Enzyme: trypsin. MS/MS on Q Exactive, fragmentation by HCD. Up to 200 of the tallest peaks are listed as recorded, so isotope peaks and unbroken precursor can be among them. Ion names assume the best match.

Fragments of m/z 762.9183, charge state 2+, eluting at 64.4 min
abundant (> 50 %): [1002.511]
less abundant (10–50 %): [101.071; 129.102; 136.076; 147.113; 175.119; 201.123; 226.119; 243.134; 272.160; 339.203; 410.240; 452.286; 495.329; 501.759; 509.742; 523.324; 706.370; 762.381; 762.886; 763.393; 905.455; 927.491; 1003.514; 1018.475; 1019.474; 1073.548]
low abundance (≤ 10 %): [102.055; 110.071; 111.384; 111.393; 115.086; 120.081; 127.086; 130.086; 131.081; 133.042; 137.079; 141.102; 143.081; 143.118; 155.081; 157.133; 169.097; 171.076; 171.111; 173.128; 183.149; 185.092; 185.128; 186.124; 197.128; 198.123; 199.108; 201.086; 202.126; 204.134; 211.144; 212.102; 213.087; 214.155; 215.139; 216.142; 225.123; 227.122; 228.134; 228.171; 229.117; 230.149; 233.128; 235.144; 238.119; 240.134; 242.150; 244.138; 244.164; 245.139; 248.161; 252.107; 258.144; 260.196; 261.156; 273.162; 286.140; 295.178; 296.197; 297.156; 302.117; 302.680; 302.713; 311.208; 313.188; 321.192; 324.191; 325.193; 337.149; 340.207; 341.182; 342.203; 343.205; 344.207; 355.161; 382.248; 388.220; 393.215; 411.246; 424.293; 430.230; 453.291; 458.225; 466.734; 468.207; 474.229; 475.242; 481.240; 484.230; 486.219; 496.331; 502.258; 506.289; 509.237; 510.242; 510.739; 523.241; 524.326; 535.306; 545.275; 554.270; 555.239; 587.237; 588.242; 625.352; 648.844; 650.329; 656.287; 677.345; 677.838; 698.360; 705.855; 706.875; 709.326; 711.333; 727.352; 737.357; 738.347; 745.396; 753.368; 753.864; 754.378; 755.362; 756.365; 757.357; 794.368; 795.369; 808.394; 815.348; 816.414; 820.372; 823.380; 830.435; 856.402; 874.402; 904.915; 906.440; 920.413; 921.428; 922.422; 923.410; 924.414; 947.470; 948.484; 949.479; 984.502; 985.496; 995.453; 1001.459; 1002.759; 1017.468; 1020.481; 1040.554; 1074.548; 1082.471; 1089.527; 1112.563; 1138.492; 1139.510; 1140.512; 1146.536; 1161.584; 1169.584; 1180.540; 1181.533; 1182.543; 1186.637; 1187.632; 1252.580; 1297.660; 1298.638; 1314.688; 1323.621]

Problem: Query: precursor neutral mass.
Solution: 1523.822 Da [(m/z − 1.00728) × 2].

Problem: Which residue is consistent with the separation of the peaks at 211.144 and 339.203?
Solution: For a gap of 128.059, the match is glutamine (Q), with residue mass 128.059.

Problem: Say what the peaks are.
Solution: 147.113 (y1) | 248.161 (y2) | 535.306 (y5) | 905.455 (y9) | 1002.511 (y10) | 501.759 (y10++) | 1073.548 (y11) | 1186.637 (y12) | 1314.688 (y13) | 706.370 (y14++) | 211.144 (b2) | 339.203 (b3) | 452.286 (b4) | 523.324 (b5) | 129.102 (y1-H2O) | 130.086 (y1-NH3) | 230.149 (y2-H2O) | 984.502 (y10-H2O) | 1297.660 (y13-NH3) | 648.844 (y13-H2O++) | 321.192 (b3-H2O) | 1161.584 (b12-NH3) | 183.149 (a2) | 311.208 (a3) | 424.293 (a4) | 495.329 (a5) | 313.188 (int. QLA) | 410.240 (int. PQLA) | 468.207 (int. PPASD) | 555.239 (int. PPASDS) | 101.071 (immonium Q) | 340.207 (b3 13C) | 411.246 (int. PQLA 13C) | 453.291 (b4 13C) | 496.331 (a5 13C) | 502.258 (y10++ 13C) | 524.326 (b5 13C) | 706.875 (y14++ 13C) | 1003.514 (y10 13C) | 1074.548 (y11 13C) | 1187.632 (y12 13C)

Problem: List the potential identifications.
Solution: {"IPQLAPPASDSTVTK": "99%"}

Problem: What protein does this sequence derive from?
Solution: Serine/threonine-protein kinase N2 (PKN2, Q16513, Homo sapiens), residues 551 to 565.

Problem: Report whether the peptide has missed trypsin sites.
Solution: None.

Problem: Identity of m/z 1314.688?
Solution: m/z 1314.688 is due to y13, that is, the last 13 residues (QLAPPASDSTVTK), charge 1+.